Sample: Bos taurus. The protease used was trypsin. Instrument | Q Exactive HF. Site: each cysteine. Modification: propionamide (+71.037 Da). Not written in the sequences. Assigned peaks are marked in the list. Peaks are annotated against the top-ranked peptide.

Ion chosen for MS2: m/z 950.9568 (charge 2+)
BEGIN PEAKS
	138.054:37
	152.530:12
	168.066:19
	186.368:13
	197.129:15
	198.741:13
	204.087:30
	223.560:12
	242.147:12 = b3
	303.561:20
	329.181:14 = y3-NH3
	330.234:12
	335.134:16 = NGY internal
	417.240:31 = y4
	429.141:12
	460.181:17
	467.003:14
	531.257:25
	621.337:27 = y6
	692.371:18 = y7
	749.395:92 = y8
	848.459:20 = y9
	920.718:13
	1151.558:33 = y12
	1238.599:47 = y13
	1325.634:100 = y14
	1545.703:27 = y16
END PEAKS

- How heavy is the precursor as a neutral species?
  The expression (m/z − 1.00728) × 2 evaluates to 1899.899 Da.

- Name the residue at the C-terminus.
  It is lysine (K).

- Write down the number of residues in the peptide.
  Length: 20 residues.

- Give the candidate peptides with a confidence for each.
  AAVNGYSSSDTVGAGFAQAK
Reliability: 0.99
Lower-ranked matches: none

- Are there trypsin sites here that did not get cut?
  No missed sites.

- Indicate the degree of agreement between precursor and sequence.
  A theoretical m/z of 950.9554 puts the error at +1.5 ppm.

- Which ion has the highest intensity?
  Identity of m/z 1325.634: y14 - the last 14 residues (SSSDTVGAGFAQAK), charge 1+.

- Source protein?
  Heat shock 70 kDa protein 12A (HSPA12A, A0AAA9RXG1), residues 278 to 297.